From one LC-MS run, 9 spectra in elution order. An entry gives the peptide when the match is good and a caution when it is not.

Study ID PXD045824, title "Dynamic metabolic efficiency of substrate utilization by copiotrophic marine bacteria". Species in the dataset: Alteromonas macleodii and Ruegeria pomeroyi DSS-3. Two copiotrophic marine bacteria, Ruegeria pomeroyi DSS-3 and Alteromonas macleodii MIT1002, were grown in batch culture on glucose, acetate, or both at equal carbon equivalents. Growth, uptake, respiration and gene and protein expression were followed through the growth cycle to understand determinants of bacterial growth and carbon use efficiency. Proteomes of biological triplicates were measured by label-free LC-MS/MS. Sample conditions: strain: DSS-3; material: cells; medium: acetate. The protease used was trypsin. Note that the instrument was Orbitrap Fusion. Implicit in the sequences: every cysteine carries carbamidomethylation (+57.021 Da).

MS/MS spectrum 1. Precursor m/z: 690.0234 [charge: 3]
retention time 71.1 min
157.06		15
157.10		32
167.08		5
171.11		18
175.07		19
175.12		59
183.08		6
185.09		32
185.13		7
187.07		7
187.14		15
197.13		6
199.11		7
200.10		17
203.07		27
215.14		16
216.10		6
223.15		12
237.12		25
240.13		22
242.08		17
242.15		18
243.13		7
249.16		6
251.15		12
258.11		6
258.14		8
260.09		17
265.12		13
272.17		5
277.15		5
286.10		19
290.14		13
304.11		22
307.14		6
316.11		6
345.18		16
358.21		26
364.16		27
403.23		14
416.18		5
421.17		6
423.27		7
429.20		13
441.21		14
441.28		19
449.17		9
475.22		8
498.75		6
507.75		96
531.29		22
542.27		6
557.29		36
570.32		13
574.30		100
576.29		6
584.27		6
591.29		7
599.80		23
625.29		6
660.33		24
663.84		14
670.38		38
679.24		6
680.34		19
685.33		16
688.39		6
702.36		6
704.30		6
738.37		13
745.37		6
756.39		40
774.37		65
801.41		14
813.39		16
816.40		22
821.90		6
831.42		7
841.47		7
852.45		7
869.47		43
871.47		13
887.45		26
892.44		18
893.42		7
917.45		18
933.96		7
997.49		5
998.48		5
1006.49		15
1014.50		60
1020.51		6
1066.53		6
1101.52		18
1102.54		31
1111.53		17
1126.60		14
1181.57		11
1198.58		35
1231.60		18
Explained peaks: 307.14 (y2) | 364.16 (y3) | 574.30 (y5) | 702.36 (y6) | 816.40 (y7) | 917.45 (y8) | 1014.50 (y9) | 507.75 (y9^2) | 1101.52 (y10) | 1198.58 (y11) | 599.80 (y11^2) | 200.10 (b2) | 441.28 (b4) | 570.32 (b5) | 756.39 (b7) | 869.47 (b8) | 852.45 (b16^2) | 685.33 (y6-17) | 498.75 (y9-18^2) | 542.27 (y10-18^2) | 1181.57 (y11-17) | 183.08 (b2-17) | 423.27 (b4-18) | 277.15 (b5-17^2) | 738.37 (b7-18) | 316.11 (int EGE) | 429.20 (int LEGE) | 441.21 (int PTNQ) | 625.29 (int PSPTNQ)
Rank 1: AQKLEGEIPSPTNQPLGCK with an M+1 precursor (0.99)
Measured neutral mass: 2067.048 Da (M+1 peak)

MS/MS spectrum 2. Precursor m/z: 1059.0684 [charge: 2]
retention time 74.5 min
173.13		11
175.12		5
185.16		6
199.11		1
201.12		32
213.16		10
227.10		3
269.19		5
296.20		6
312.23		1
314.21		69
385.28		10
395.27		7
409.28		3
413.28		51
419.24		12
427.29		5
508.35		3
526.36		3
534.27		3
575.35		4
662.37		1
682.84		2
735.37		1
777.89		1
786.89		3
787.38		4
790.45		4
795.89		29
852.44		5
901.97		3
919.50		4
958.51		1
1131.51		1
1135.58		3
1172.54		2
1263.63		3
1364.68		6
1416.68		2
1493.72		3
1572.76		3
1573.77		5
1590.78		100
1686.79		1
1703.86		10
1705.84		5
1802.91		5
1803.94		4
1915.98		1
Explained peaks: 175.12 (y1) | 419.24 (y3) | 534.27 (y4) | 662.37 (y5) | 790.45 (y6) | 919.50 (y7) | 1135.58 (y9) | 1263.63 (y10) | 1364.68 (y11) | 682.84 (y11^2) | 1493.72 (y12) | 1590.78 (y13) | 795.89 (y13^2) | 1703.86 (y14) | 852.44 (y14^2) | 1802.91 (y15) | 901.97 (y15^2) | 958.51 (y16^2) | 201.12 (b2) | 314.21 (b3) | 413.28 (b4) | 526.36 (b5) | 1572.76 (y13-18) | 1573.77 (y13-17) | 786.89 (y13-18^2) | 787.38 (y13-17^2) | 296.20 (b3-18) | 395.27 (b4-18) | 508.35 (b5-18) | 173.13 (a2) | 385.28 (a4) | 185.16 (int VI-28) | 199.11 (int PE-28) | 213.16 (int VI) | 227.10 (int PE) | 312.23 (int VIV)
Rank 1: TVIVIPETQSEEKKDMLR with an M+1 precursor (0.99)
Measured neutral mass: 2116.122 Da (M+1 peak)

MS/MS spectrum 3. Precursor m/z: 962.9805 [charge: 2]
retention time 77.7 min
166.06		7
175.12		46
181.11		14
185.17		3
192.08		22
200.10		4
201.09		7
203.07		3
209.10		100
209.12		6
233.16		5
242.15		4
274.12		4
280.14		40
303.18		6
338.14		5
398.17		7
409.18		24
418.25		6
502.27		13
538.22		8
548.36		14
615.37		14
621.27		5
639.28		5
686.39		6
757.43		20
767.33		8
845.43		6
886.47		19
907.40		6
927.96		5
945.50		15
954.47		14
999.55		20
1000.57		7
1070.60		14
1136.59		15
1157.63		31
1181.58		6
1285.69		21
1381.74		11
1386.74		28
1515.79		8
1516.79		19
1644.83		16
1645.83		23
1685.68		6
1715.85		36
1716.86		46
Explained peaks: 175.12 (y1) | 303.18 (y2) | 502.27 (y4) | 615.37 (y5) | 686.39 (y6) | 757.43 (y7) | 886.47 (y8) | 999.55 (y9) | 1070.60 (y10) | 1157.63 (y11) | 1285.69 (y12) | 1386.74 (y13) | 1515.79 (y14) | 1644.83 (y15) | 1715.85 (y16) | 209.10 (b2) | 280.14 (b3) | 409.18 (b4) | 538.22 (b5) | 639.28 (b6) | 767.33 (b7) | 621.27 (b6-18) | 907.40 (b9-18) | 181.11 (a2) | 200.10 (int AQ) | 201.09 (int AE) | 338.14 (int HAE) | 1516.79 (y14 13C) | 1645.83 (y15 13C) | 1716.86 (y16 13C)
Rank 1: AHAEETQSALEAALAQQR with an M+1 precursor (0.99)
Measured neutral mass: 1923.946 Da (M+1 peak)

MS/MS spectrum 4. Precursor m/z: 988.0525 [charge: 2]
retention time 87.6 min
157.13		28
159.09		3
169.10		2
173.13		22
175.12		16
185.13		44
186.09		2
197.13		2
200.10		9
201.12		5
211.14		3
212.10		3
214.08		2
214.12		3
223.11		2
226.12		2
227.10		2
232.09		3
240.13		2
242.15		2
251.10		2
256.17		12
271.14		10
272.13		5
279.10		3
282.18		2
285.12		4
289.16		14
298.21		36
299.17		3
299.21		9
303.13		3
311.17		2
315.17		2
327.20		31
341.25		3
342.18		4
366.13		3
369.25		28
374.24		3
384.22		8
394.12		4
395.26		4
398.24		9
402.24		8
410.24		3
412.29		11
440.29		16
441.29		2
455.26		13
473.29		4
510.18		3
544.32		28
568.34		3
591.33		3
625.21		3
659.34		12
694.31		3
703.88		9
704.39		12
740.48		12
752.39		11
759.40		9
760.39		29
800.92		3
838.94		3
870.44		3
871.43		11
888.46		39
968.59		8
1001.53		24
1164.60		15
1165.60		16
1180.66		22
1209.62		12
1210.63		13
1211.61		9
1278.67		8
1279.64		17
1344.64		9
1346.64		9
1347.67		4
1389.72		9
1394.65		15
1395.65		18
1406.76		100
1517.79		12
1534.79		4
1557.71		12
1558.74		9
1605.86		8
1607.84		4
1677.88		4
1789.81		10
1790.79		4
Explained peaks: 374.24 (y3) | 740.48 (y6) | 968.59 (y8) | 1180.66 (y10) | 1406.76 (y12) | 703.88 (y12^2) | 1605.86 (y14) | 838.94 (y15^2) | 185.13 (b2) | 298.21 (b3) | 369.25 (b4) | 440.29 (b5) | 568.34 (b6) | 1389.72 (y12-17) | 1517.79 (y13-17) | 759.40 (y13-17^2) | 157.13 (a2) | 341.25 (a4) | 412.29 (a5) | 256.17 (int IAA) | 271.14 (int AAQ) | 384.22 (int IAAQ) | 704.39 (y12^2 13C)
Rank 1: ALIAAQPEPDIDRPINLK with an M+1 precursor (0.99)
Measured neutral mass: 1974.090 Da (M+1 peak)

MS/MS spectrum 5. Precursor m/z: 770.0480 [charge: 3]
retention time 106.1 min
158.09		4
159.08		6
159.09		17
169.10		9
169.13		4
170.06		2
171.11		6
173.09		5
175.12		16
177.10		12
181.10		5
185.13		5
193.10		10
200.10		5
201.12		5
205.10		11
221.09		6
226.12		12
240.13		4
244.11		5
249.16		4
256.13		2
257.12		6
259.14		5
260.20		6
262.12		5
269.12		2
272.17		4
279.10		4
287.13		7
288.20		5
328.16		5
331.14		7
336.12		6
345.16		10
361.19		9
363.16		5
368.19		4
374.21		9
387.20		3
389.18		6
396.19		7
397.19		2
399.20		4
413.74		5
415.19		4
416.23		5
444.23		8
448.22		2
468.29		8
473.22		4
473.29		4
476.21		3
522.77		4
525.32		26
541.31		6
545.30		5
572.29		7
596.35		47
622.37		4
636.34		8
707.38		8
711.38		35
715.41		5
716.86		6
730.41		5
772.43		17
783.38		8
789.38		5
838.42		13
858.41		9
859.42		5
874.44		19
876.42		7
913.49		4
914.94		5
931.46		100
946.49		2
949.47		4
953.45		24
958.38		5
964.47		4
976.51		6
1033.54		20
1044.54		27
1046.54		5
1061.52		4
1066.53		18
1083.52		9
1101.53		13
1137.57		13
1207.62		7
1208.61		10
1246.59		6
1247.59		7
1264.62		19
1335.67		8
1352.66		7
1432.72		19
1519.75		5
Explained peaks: 175.12 (y1) | 272.17 (y2) | 468.29 (y4) | 525.32 (y5) | 596.35 (y6) | 711.38 (y7) | 874.44 (y8) | 931.46 (y9) | 1044.54 (y10) | 522.77 (y10^2) | 1207.62 (y11) | 1335.67 (y13) | 1432.72 (y14) | 716.86 (y14^2) | 1519.75 (y15) | 205.10 (b2) | 262.12 (b3) | 363.16 (b4) | 789.38 (b9) | 876.42 (b10) | 1101.53 (b13) | 158.09 (y1-17) | 914.94 (y19-18^2) | 244.11 (b3-18) | 345.16 (b4-18) | 444.23 (b5-18) | 572.29 (b7-18) | 858.41 (b10-18) | 1083.52 (b13-18) | 1246.59 (b14-18) | 177.10 (a2) | 159.08 (int GT) | 169.10 (int PA) | 171.11 (int LG) | 181.10 (int T(-h2o)P) | 193.10 (int GY-28) | 200.10 (int AQ) | 201.12 (int TV) | 221.09 (int GY) | 226.12 (int PAG) | 256.13 (int ASP) | 257.12 (int GAQ) | 269.12 (int QAS-18) | 279.10 (int YD) | 287.13 (int QAS) | 328.16 (int GAQA) | 336.12 (int GYD) | 389.18 (int PAGY) | 1247.59 (b14-18 13C)
Rank 1: GFGTVGAQASPAGYLGYDAGLT(-h2o)PR (0.85)
Measured neutral mass: 2307.122 Da

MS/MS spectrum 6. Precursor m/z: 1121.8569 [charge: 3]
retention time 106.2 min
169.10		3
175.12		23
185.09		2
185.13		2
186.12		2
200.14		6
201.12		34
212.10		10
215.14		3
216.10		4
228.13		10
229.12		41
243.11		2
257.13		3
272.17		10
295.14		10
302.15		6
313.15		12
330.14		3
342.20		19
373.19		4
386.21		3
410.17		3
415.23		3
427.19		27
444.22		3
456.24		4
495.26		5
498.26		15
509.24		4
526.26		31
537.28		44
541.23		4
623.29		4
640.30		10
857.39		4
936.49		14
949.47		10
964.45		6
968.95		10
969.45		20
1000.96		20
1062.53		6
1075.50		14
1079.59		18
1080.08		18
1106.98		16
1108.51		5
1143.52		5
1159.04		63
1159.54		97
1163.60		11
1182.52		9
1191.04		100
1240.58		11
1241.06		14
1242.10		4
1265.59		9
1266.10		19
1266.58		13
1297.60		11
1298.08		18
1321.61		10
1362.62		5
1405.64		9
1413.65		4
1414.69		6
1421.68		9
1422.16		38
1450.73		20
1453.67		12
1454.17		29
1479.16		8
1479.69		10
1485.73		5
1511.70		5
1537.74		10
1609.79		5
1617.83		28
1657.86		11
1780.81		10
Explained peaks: 175.12 (y1) | 537.28 (y4) | 1240.58 (y10) | 1000.96 (y17^2) | 1106.98 (y19^2) | 1191.04 (y21^2) | 1297.60 (y23^2) | 1453.67 (y26^2) | 229.12 (b2) | 342.20 (b3) | 456.24 (b4) | 968.95 (y17-64^2) | 1159.04 (y21-64^2) | 1182.52 (y21-17^2) | 1265.59 (y23-64^2) | 201.12 (a2) | 216.10 (int GTG) | 295.14 (int PSQ-18) | 313.15 (int PSQ) | 330.14 (int SQN) | 427.19 (int NPSQ) | 444.22 (int TGER) | 526.26 (int PSQNV) | 969.45 (y17-64^2 13C) | 1159.54 (y21-64^2 13C) | 1266.10 (y23-64^2 13C) | 1454.17 (y26^2 13C)
Rank 1: DLINPSQNVPAPDMGTGEREM(ox)AWIADQYAR with an M+2 precursor (0.45); DLINPSQN(deam)VPAPDMGTGEREM(ox)AWIADQYAR with an M+1 precursor (0.25); DLINPSQNVPAPDM(ox)GTGEREMAWIADQYAR with an M+2 precursor (0.15)
Measured neutral mass: 3362.549 Da (M+2 peak)

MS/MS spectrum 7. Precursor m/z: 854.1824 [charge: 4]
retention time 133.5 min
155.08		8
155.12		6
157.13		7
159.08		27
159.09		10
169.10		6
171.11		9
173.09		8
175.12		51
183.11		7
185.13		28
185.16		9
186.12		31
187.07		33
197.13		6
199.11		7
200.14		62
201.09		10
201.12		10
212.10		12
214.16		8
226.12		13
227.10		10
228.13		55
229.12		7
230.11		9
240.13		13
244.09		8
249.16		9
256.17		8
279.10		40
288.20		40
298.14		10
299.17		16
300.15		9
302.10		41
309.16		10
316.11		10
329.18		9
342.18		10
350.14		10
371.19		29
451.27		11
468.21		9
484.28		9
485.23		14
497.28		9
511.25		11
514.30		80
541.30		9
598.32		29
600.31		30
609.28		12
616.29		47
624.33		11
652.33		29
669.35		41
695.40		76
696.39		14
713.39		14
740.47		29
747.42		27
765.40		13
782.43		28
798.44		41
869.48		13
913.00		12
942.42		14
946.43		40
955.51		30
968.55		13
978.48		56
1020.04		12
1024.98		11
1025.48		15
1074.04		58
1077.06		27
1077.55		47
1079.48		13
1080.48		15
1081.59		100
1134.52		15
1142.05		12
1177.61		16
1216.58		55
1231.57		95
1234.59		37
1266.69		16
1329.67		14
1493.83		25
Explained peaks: 175.12 (y1) | 288.20 (y2) | 514.30 (y4) | 740.47 (y6) | 1081.59 (y9) | 541.30 (y9^2) | 1266.69 (y11) | 1493.83 (y14) | 747.42 (y14^2) | 955.51 (y18^2) | 1077.06 (y20^2) | 1234.59 (y23^2) | 228.13 (b2) | 299.17 (b3) | 485.23 (b5) | 598.32 (b6) | 669.35 (b7) | 782.43 (b8) | 497.28 (y4-17) | 468.21 (b5-17) | 652.33 (b7-17) | 765.40 (b8-17) | 200.14 (a2) | 256.17 (int ALA) | 300.15 (int LAD) | 316.11 (int DAE) | 329.18 (int LTGG) | 350.14 (int YDA) | 371.19 (int LADA)
Rank 1: NLADALAIYDAEDQSDLTGGIGKPEDLLPELR with an M+1 precursor (0.90); NLADALAIYDAEDQ(deam)SDLTGGIGKPEDLLPELR (0.10)
The extra dalton could be deamidation or an isotope peak.
Measured neutral mass: 3412.700 Da (M+1 peak)

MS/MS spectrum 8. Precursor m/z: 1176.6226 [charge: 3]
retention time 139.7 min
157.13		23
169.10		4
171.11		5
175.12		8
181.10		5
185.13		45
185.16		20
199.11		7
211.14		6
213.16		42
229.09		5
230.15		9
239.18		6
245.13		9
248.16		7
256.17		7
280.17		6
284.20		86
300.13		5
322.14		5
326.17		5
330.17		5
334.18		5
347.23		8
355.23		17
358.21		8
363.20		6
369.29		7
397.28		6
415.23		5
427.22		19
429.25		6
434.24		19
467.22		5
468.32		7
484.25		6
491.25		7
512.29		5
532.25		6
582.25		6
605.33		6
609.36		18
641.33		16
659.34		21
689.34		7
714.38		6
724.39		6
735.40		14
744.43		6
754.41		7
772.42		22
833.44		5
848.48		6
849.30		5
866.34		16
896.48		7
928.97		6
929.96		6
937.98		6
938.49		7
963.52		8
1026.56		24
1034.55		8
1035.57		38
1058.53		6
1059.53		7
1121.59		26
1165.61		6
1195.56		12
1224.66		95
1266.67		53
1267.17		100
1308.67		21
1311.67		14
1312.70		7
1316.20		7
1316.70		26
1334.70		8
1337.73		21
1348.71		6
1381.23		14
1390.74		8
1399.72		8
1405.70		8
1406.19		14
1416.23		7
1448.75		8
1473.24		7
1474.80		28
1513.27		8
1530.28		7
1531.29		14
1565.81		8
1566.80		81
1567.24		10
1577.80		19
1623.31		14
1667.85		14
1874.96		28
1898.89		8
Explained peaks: 175.12 (y1) | 363.20 (y3) | 491.25 (y5) | 1026.56 (y10) | 1224.66 (y12) | 1337.73 (y13) | 1474.80 (y14) | 1266.67 (y24^2) | 1316.20 (y25^2) | 1416.23 (y27^2) | 1473.24 (y28^2) | 1530.28 (y29^2) | 1565.81 (y30^2) | 213.16 (b2) | 284.20 (b3) | 397.28 (b4) | 468.32 (b5) | 896.48 (b9) | 1667.85 (b33-18^2) | 185.16 (a2) | 369.29 (a4) | 256.17 (int AIA) | 300.13 (int ANN) | 326.17 (int EVP) | 355.23 (int VAIA) | 358.21 (int PLF) | 1267.17 (y24^2 13C) | 1316.70 (y25^2 13C)
Rank 1: IVAIANNAEVPLFGLADCAIHLPTPPEVIAGSTR with an M+1 precursor (0.85)
Measured neutral mass: 3526.846 Da (M+1 peak)

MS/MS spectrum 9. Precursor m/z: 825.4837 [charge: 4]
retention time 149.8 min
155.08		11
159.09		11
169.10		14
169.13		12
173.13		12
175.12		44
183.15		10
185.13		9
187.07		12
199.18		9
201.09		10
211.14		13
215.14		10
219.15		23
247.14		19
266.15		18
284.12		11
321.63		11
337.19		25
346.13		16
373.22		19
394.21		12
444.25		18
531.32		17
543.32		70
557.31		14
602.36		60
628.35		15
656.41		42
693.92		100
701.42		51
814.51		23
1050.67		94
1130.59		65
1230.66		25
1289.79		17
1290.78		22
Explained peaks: 175.12 (y1) | 373.22 (y3) | 444.25 (y4) | 543.32 (y5) | 656.41 (y6) | 1050.67 (y10) | 1289.79 (y13) | 693.92 (y14^2) | 557.31 (b6-18) | 628.35 (b7-18) | 173.13 (a2) | 155.08 (int GP) | 169.10 (int AP) | 185.13 (int LA) | 187.07 (int GE) | 201.09 (int EA) | 211.14 (int PL) | 215.14 (int TL) | 266.15 (int PPA)
Rank 1: TVGFGLAIAPTLLGEAETLGPPAAPLALIVAPTR with an M+1 precursor (0.60)
Measured neutral mass: 3297.906 Da (M+1 peak)